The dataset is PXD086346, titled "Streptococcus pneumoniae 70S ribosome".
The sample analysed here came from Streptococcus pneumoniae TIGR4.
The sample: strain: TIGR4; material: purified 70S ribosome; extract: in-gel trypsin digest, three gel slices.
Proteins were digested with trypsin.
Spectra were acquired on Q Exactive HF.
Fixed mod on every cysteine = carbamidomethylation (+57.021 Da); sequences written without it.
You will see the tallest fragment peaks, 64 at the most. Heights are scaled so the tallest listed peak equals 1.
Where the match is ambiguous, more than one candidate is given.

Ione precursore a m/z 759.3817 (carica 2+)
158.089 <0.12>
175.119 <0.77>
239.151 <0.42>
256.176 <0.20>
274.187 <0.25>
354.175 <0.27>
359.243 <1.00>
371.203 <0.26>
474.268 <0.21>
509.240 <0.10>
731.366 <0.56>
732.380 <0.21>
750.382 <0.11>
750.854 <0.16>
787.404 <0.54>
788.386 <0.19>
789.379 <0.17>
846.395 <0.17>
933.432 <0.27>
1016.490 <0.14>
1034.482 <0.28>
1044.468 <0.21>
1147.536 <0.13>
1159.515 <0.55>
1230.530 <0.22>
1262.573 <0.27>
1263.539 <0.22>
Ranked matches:
1) VRDLTSDQEDAIR (prob. 0.99)
PTMs: none
Monoisotopic mass: 1516.7481 Da
Precursor error: +0.5 ppm
Explained intensity: 76%
Backbone bonds with an ion: 9 of 12
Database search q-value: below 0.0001
Source protein: Small ribosomal subunit protein uS13 (rpsM, P66392)
Location: 45-57
Observed mass: 1516.749 Da
Residues whose order the peaks leave open: V1-R2, Q8-E9, A11-I12
Peak identities: 175.119 is y1, 359.243 is y3, 474.268 is y4, 731.366 is y6, 846.395 is y7, 933.432 is y8, 1034.482 is y9, 1262.573 is y11, 256.176 is b2, 371.203 is b3, 787.404 is b7, 1159.515 is b10, 239.151 is b2-NH3, 354.175 is b3-NH3, 750.382 is precursor-H2O²⁺, 750.854 is precursor-NH3²⁺